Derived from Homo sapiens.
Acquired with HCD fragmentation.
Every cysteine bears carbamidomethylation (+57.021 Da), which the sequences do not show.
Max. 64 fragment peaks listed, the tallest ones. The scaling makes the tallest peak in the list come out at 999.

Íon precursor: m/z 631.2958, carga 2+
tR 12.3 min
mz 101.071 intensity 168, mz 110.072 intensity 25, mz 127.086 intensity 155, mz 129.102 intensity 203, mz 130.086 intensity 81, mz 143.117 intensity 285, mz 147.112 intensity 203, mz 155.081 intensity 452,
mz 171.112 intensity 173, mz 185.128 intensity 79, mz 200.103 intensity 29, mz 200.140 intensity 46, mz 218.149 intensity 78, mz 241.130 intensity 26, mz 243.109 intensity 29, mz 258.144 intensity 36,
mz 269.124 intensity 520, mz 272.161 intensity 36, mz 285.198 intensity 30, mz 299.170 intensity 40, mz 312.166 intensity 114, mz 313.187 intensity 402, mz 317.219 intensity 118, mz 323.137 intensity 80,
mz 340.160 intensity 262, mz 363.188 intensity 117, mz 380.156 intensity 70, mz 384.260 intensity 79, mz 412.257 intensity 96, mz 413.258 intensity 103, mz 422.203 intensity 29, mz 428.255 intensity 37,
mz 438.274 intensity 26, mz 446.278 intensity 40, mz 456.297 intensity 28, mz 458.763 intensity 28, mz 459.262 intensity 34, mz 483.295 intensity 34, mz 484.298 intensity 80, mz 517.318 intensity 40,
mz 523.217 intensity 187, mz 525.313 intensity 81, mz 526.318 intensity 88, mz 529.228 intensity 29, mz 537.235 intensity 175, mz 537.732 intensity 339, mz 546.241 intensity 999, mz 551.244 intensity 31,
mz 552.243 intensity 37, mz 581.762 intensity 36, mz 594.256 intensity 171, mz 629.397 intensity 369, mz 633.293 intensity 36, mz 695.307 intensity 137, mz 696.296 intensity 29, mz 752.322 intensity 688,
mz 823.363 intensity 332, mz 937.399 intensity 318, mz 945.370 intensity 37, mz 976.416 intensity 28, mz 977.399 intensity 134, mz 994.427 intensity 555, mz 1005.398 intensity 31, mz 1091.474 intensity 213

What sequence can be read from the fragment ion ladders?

Neutral mass 1260.577 Da (precursor m/z 631.2958, 2+).

In the y series, reading runs from the C-terminus and begins at water plus a proton (19.018):
y1 147.112: +128.094 = K
y3 363.188: +216.076 = a mass that would fit D + T, or E + S
y4 523.217: +160.029 = C(+57.02)
y5 594.256: +71.039 = A
y6 695.307: +101.051 = T
y7 752.322: +57.015 = G
y8 823.363: +71.041 = A
y9 937.399: +114.036 = N
y10 994.427: +57.028 = G
y11 1091.474: +97.047 = P
Taking the last y ion from MH+ leaves 170.11 = a mass that would fit A + V, or G + L/I

The steps fix [170.11 Da]PGNAGTAC[216.076 Da]K, where a mass stands for residues that they leave open.

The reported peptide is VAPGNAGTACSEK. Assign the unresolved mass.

170.11 = VA (calculated 170.106)
216.076 = SE (calculated 216.075)
Whole peptide: calculated 1260.577 Da, measured 1260.577.

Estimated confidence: 99%
Annotated peaks:
127.086  internal PG-CO
129.102  y1-H2O
130.086  y1-NH3
143.117  a2
147.112  y1
155.081  internal PG
171.112  b2
243.109  internal GNA
258.144  y2-H2O
269.124  internal PGN
340.160  internal APGN
363.188  y3
422.203  b5-NH3
523.217  y4
537.235  y11-H2O 2+
537.732  y11-NH3 2+
546.241  y11 2+
581.762  y12 2+
594.256  y5
695.307  y6
752.322  y7
823.363  y8
937.399  y9
976.416  y10-H2O
977.399  y10-NH3
994.427  y10
1091.474  y11